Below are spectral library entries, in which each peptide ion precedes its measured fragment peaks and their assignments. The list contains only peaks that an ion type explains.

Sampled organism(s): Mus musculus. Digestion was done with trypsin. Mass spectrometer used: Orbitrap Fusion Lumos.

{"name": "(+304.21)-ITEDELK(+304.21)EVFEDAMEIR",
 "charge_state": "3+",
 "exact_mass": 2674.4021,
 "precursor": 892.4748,
 "MZ": [120.080,158.092,175.118,271.176,288.202,305.214,390.303,418.298,619.322,734.349,763.413,783.945,833.480,863.393,1010.456,1109.526,1129.559,1238.570,1437.842,1912.996],
 "rel_int": [26,12,58,7,56,45,20,41,100,24,20,17,6,7,16,25,10,19,13,16],
 "label": ["Imm-F","y1-NH3","y1","y2-NH3","y2","intact tag","a1","b1","y5","y6","b4","b8²⁺","b9²⁺","y7","y8","y9","y16²⁺","y10","b7","y13"]}
Match confidence: 99%

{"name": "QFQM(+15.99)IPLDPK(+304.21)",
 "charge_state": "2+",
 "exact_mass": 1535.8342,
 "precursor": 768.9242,
 "MZ": [120.080,183.149,211.143,248.138,258.123,259.107,276.100,276.133,305.214,326.170,386.181,387.165,404.192,451.319,533.216,534.198,548.371,551.227,663.397,873.533],
 "rel_int": [10,9,6,6,9,7,8,11,36,5,12,43,15,31,7,4,100,3,9,15],
 "label": ["Imm-F","int. IP-CO","int. IP","a2","b2-H2O","b2-NH3","int. QM(+15.99)","b2","intact tag","int. PLD","b3-H2O","b3-NH3","b3","y1","b4-H2O","b4-NH3","y2","b4","y3","y5"]}
Match confidence: 99%